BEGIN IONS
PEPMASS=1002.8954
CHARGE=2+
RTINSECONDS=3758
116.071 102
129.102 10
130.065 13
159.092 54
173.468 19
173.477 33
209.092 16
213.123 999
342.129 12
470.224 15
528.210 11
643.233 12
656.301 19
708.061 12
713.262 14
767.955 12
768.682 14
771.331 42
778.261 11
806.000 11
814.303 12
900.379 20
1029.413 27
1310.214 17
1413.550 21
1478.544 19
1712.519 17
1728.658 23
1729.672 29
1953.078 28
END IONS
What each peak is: 116.07 y1 | 213.12 y2 | 470.22 b4 | 656.30 b5 | 771.33 b6 | 900.38 b7 | 1029.41 b8 | 1413.55 b12-CH4SO | 1728.66 b14-CH4SO | 342.13 internal PED | 528.21 internal PEDW | 643.23 internal PEDWD | 159.09 imm W | 1729.67 b14-CH4SO 13C
Candidates:
#1 KPEDWDEEM(+15.99)DGEWEPP	90%
Modified residues: oxidation on M9
Molecular formula: C87H117N19O34S
Precursor error: +1.6 ppm
Backbone bonds with an ion: 7 of 15
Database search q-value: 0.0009
From protein: Calreticulin (CALR, P27797)

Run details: Organism: Homo sapiens. No enzymatic digestion preceded the measurement of these peptides. Spectrometer: Orbitrap Fusion.